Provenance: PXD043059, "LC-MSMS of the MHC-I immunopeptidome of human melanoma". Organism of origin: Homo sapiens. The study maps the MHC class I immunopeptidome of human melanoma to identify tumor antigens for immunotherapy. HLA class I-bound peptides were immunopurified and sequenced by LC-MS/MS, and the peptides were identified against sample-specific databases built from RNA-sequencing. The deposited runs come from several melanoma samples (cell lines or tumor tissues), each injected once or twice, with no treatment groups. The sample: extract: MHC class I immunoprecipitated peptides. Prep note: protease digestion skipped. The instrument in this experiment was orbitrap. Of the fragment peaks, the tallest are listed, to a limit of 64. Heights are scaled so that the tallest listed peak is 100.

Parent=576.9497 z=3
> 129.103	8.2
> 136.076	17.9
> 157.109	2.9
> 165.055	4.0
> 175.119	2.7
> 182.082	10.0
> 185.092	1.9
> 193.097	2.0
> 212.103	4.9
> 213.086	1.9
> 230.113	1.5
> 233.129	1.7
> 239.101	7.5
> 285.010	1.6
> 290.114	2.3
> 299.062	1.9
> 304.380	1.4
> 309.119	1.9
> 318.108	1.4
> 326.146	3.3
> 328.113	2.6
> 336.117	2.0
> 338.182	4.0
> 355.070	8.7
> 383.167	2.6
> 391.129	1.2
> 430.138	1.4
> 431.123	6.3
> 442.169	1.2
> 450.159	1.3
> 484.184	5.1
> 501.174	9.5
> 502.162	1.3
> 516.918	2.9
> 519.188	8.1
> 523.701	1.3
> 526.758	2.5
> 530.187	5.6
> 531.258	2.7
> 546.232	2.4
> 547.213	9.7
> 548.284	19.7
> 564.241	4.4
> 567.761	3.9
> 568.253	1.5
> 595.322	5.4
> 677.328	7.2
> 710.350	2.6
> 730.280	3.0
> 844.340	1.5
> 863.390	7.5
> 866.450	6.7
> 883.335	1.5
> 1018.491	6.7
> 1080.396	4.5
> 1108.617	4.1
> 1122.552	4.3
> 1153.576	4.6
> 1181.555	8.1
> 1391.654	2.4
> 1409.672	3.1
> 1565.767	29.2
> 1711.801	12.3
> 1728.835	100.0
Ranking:
* RYLDEADRDKERY: 99%
PTMs: none; Elemental formula: C73H113N23O26; Calculated mass: 1727.8227 Da; From protein: High mobility group protein 20A (HMG20A, Q9NP66); Protein positions: 151-163; Organism: Homo sapiens; Observed mass: 1727.827 Da
Fragment matches: 182.082 [y1 +Y], 338.182 [y2 +R], 595.322 [y4 +KE], 710.350 [y5 +D], 866.450 [y6 +R], 526.758 [y8++ +AD], 1181.555 [y9 +E], 1409.672 [y11 +LD], 548.284 [b4], 677.328 [b5 +E], 863.390 [b7 +AD], 567.761 [b9++ +RD], 1391.654 [b11 +KE], 531.258 [b4-NH3], 1728.835 [p], 136.076 [immonium Y]